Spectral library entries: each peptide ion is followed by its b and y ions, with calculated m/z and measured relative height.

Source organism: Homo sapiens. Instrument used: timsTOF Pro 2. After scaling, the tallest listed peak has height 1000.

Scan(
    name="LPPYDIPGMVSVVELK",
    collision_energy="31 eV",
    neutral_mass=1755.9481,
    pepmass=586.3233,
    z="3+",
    mz=[1083.554, 853.445, 773.477, 699.371, 674.408, 586.287, 488.308],
    int=[500, 1000, 791, 521, 797, 648, 608],
    ann=["b10", "b8", "y7", "b6", "y6", "b5", "y4"]
)

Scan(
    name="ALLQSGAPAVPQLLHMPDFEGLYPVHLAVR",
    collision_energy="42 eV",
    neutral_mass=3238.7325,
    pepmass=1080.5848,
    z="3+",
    mz=[1612.848, 1471.771, 1407.742, 1364.226, 1300.196, 1253.700, 1225.133, 1216.151, 1166.617, 1143.601, 1124.657, 1067.636, 954.552, 940.977, 908.520, 809.452, 791.489, 738.414, 641.362, 595.367, 570.325, 513.303, 426.271, 345.224, 298.213],
    int=[199, 317, 273, 503, 534, 311, 478, 758, 609, 491, 292, 516, 546, 280, 957, 385, 298, 491, 497, 416, 1000, 950, 789, 559, 944],
    ann=["y14", "y27++", "y26++", "y25++", "y23++", "y11", "b23++", "y21++", "y20++", "b22++", "y10", "y9", "y8", "y16++", "b10", "b9", "y7", "b8", "b7", "y5", "b6", "b5", "b4", "y3", "b3"]
)

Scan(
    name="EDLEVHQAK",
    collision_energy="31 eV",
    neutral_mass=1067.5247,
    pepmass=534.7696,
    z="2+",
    mz=[939.489, 824.462, 711.378, 582.336, 487.203, 483.267, 346.208, 245.077],
    int=[462, 369, 513, 475, 387, 619, 706, 1000],
    ann=["y8", "y7", "y6", "y5", "b4", "y4", "y3", "b2"]
)

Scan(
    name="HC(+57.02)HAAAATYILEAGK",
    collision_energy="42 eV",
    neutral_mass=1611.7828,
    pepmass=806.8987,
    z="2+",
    mz=[1409.663, 1338.626, 1209.583, 1107.604, 1096.499, 983.415, 965.530, 894.493, 820.352, 793.445, 719.304, 648.267, 630.382, 577.230, 517.298, 506.193, 435.156, 404.214, 275.171],
    int=[911, 274, 556, 526, 711, 459, 615, 511, 778, 489, 733, 711, 726, 400, 689, 1000, 526, 800, 808],
    ann=["b13", "b12", "b11", "y11", "b10", "b9", "y9", "y8", "b8", "y7", "b7", "b6", "y6", "b5", "y5", "b4", "b3", "y4", "y3"]
)

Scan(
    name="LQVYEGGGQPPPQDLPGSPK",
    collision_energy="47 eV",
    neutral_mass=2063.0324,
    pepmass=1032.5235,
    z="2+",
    mz=[1132.600, 1035.547, 932.447, 747.367, 690.346, 633.324, 485.272, 341.218],
    int=[454, 264, 509, 583, 454, 141, 1000, 245],
    ann=["y11", "y10", "b9", "b7", "b6", "b5", "y5", "b3"]
)

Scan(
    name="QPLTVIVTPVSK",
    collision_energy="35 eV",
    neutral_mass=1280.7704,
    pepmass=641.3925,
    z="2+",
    mz=[1153.719, 943.582, 842.535, 743.466, 652.403, 630.382, 531.314, 430.266, 339.203, 234.145],
    int=[680, 423, 461, 846, 692, 410, 1000, 551, 590, 564],
    ann=["y11", "y9", "y8", "y7", "b6", "y6", "y5", "y4", "b3", "y2"]
)

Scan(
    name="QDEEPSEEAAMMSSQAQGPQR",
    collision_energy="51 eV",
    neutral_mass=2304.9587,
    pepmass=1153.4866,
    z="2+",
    mz=[1220.551, 1089.511, 1086.422, 958.470, 871.438, 686.263, 585.310, 502.178, 457.252, 400.230],
    int=[600, 303, 497, 421, 414, 414, 841, 1000, 752, 828],
    ann=["y11", "y10", "b10", "y9", "y8", "b6", "y5", "b4", "y4", "y3"]
)

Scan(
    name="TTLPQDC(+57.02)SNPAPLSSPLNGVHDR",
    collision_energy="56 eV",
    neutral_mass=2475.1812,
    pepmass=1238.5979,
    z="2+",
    mz=[1573.808, 1291.675, 1114.483, 994.506, 907.474, 697.338, 656.325, 583.295, 526.273, 427.205],
    int=[615, 418, 582, 606, 213, 771, 910, 484, 771, 1000],
    ann=["y15", "y12", "b10", "y9", "y8", "y6", "b6", "y5", "y4", "y3"]
)

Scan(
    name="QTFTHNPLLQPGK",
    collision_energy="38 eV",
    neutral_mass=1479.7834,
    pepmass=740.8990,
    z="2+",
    mz=[1251.684, 1180.611, 1104.616, 1052.552, 1003.568, 939.468, 866.509, 826.384, 752.466, 729.331, 542.330, 429.246, 301.187],
    int=[260, 56, 271, 328, 452, 695, 305, 311, 266, 367, 378, 802, 1000],
    ann=["y11", "b10", "y10", "b9", "y9", "b8", "y8", "b7", "y7", "b6", "y5", "y4", "y3"]
)

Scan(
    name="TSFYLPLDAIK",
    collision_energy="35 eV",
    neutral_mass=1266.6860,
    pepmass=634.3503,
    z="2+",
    mz=[1166.646, 1079.614, 932.545, 769.482, 656.398, 559.345, 499.219, 446.261],
    int=[364, 259, 295, 927, 1000, 295, 345, 700],
    ann=["y10", "y9", "y8", "y7", "y6", "y5", "b4", "y4"]
)

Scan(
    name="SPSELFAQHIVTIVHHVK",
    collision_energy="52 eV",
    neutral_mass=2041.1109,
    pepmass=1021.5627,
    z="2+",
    mz=[1381.806, 1310.769, 1182.711, 1110.558, 1045.652, 997.474, 932.568, 860.415, 833.499, 661.319, 619.367, 520.299, 514.251, 401.167, 383.240],
    int=[760, 267, 370, 1000, 62, 753, 370, 637, 527, 459, 630, 233, 514, 760, 630],
    ann=["y12", "y11", "y10", "b10", "y9", "b9", "y8", "b8", "y7", "b6", "y5", "y4", "b5", "b4", "y3"]
)